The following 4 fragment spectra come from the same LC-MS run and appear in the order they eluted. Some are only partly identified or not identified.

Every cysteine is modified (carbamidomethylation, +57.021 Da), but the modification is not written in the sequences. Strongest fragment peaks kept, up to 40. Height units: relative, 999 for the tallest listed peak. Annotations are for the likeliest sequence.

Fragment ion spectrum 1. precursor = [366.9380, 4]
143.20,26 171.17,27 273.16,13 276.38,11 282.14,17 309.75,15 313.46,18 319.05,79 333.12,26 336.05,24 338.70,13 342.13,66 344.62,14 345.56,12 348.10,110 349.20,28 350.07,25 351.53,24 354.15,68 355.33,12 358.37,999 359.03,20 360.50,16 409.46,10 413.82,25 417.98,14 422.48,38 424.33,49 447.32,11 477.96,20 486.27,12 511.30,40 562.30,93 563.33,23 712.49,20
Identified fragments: -
Hits: none found

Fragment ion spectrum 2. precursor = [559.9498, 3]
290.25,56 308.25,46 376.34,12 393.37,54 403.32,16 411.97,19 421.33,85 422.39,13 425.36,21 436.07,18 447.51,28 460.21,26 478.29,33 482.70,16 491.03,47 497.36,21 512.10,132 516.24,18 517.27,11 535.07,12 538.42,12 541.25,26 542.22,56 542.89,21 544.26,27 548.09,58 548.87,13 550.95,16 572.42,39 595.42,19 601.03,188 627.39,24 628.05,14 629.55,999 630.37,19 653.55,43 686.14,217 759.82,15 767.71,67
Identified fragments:
| m/z | ion |
|---|---|
| 425.36 | y3 |
| 447.51 | y8^2 |
| 491.03 | y9^2 |
| 572.42 | y10^2 |
| 601.03 | y11^2 |
| 629.55 | y12^2 |
| 686.14 | y13^2 |
| 767.71 | y14^2 |
| 512.10 | y14^3 |
| 308.25 | b3 |
| 421.33 | b4 |
| 478.29 | b5 |
| 627.39 | b13^2 |
| 290.25 | b3-H2O |
| 422.39 | b4 isotope |
Hits: {"GSYLGGYSAGR[Methyl]GIYSR": 0.99}
Calculated monoisotopic mass: 1676.8271 Da
Error: +0.3 ppm
Share of listed intensity explained: 78%
Species: Homo sapiens

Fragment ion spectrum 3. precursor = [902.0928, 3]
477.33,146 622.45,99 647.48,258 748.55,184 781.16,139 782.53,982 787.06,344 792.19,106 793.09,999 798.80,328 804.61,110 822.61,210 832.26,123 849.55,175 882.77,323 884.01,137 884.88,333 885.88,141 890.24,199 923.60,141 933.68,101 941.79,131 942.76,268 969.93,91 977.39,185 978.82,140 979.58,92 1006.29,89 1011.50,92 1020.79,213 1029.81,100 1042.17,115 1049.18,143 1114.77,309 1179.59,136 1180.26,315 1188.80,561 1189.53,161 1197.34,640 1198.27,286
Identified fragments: -
Hits: no peptide assigned

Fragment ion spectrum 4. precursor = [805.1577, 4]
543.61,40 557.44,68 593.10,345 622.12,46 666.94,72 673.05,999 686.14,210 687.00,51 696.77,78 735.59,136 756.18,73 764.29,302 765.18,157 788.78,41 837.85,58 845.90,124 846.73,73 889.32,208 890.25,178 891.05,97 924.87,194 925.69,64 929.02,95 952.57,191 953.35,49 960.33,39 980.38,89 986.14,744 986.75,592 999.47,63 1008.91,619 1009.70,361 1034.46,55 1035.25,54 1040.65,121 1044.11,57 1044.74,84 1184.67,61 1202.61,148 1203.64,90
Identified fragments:
| m/z | ion |
|---|---|
| 622.12 | y11^2 |
| 735.59 | y14^2 |
| 764.29 | y15^2 |
| 845.90 | y16^2 |
| 889.32 | y17^2 |
| 593.10 | y17^3 |
| 960.33 | y19^2 |
| 1008.91 | y20^2 |
| 673.05 | y20^3 |
| 1044.11 | y21^2 |
| 1202.61 | b11 |
| 999.47 | y20-H2O^2 |
| 1184.67 | b11-H2O |
| 686.14 | b13^2 or y13^2 |
| 924.87 | y18^2 or b18^2 |
| 952.57 | y28^3 or b19^2 |
| 986.14 | y29^3 or b29^3 |
| 1203.64 | b11 isotope |
Hits: {"VYTADPYHALAPAASYGVGAVASLYR[Methyl]GGYSR": 0.90, "VYTADPYHALAPAASYGVGAVASLYRGGYSR[Methyl]": 0.10}
Localization is not certain.
Calculated monoisotopic mass: 3216.5992 Da
Error: +0.8 ppm
Share of listed intensity explained: 64%
Species: Homo sapiens

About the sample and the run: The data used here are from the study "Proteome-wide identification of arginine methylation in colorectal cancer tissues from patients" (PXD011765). The sample was sourced from Homo sapiens. The study maps monomethyl-arginine and asymmetric dimethyl-arginine sites at proteome level in colorectal cancer tissue. Tissue extracts from 10 patients with stage II and III disease were pooled, digested, and methylarginine peptides were enriched with either an MMA or an ADMA motif antibody kit. Each enrichment was analysed by replicate injections. Sample conditions: material: colon tumour tissue, pooled from 10 patients; clinical group: colorectal cancer stage II and III. The sample was digested using trypsin. Instrument used: LTQ Orbitrap Velos. Fragmentation used: CID. Expect fragment mass errors of up to 0.5 m/z.